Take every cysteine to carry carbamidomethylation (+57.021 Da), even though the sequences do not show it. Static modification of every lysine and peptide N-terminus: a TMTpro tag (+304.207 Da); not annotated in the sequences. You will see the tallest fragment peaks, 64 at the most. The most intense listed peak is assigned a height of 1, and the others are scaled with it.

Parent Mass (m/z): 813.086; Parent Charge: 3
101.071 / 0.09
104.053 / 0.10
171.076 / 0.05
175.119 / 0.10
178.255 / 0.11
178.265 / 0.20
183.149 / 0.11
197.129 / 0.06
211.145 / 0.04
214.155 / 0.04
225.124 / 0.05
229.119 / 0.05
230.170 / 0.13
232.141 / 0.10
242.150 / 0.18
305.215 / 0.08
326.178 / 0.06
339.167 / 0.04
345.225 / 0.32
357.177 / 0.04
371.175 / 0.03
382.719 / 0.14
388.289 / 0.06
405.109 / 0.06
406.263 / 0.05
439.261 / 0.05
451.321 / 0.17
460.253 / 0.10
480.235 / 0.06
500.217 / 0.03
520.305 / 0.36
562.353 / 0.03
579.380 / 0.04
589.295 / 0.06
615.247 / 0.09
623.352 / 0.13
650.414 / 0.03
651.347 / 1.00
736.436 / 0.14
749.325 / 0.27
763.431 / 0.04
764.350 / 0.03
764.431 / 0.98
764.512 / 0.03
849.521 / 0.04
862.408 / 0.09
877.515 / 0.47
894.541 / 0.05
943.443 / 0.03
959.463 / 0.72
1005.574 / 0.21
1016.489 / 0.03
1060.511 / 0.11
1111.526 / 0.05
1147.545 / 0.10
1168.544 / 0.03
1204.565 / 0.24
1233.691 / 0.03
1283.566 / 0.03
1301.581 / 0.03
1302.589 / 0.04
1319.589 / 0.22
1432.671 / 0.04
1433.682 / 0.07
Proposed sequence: TNMLLQLDGSTPICEDIGR
Assignment confidence: almost certain
Other contenders: none in contention
Modifications: only the fixed ones
Chemical formula: C96[13C]7H174N26[15N]2O35S2
Theoretical neutral mass: 2436.2313 Da
Intensity explained: 82%
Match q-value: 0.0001
Protein's organism: Mus musculus
Peak labels:
101.07	imm Q
104.05	imm M
175.12	y1
183.15	internal PI-CO
211.15	internal PI
214.16	internal LQ-CO
229.12	internal LD
232.14	y2
242.15	internal LQ
305.22	tag ion
345.23	y3
357.18	internal QLD
371.18	internal PIC
405.11	internal CED
406.26	b1
460.25	y4
480.24	y8++
500.22	internal PICE
520.31	b2
589.30	y5
615.25	internal PICED
623.35	a3
651.35	b3
736.44	a4
749.33	y6
764.43	b4
849.52	a5
862.41	y7
877.52	b5
959.46	y8
1005.57	b6
1016.49	y18++
1060.51	y9
1147.55	y10
1204.57	y11
1233.69	b8
1301.58	y12-H2O
1302.59	y12-H2O 13C
1319.59	y12
1432.67	y13
1433.68	y13 13C

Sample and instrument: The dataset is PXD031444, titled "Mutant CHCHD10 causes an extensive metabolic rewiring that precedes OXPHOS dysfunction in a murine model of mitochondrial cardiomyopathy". The sample comes from Mus musculus. Sample details: material: heart. The peptides result from digestion with trypsin. MS/MS on Orbitrap Fusion Lumos, fragmentation by HCD.